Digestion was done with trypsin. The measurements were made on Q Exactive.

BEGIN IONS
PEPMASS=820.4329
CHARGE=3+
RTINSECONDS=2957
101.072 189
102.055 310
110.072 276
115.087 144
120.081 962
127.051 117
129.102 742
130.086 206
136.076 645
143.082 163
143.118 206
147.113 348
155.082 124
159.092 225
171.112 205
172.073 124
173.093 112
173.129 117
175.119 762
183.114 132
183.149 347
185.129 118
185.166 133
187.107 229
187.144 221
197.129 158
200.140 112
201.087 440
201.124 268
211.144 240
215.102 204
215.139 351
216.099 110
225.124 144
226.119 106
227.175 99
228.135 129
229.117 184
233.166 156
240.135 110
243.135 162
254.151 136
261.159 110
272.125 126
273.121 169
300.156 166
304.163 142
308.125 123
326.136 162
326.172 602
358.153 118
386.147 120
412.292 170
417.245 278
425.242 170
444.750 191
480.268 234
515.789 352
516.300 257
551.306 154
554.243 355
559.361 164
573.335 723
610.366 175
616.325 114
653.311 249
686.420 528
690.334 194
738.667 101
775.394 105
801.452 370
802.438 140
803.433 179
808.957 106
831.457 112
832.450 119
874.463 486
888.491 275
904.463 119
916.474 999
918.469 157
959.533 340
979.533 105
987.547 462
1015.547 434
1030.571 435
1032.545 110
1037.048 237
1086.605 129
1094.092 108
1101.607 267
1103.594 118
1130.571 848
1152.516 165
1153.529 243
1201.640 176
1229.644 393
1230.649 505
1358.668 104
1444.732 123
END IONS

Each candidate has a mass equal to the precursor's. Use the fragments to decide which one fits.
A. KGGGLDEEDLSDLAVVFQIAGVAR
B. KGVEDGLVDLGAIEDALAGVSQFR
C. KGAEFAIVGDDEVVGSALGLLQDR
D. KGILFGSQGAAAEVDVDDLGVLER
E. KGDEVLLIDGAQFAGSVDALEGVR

KGILFGSQGAAAEVDVDDLGVLER, option D. Match counts for b and y ions: 1 for A, 1 for B, 1 for C, 23 for D and 3 for E.

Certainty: near certain
Fragment ions: 101.072: Imm-Q; 102.055: Imm-E; 120.081: Imm-F; 175.119: y1; 272.125: int(AAE); 273.121: int(GSQ); 300.156: int(AEV); 304.163: y2; 412.292: b4; 417.245: y3; 444.750: b9 2+; 480.268: b10 2+; 515.789: b11 2+; 551.306: b12 2+; 559.361: b5; 573.335: y5; 686.420: y6; 801.452: y7; 888.491: b9; 916.474: y8; 959.533: b10; 1015.547: y9; 1030.571: b11; 1101.607: b12; 1130.571: y10; 1229.644: y11; 1230.649: b13; 1358.668: y12; 1444.732: b15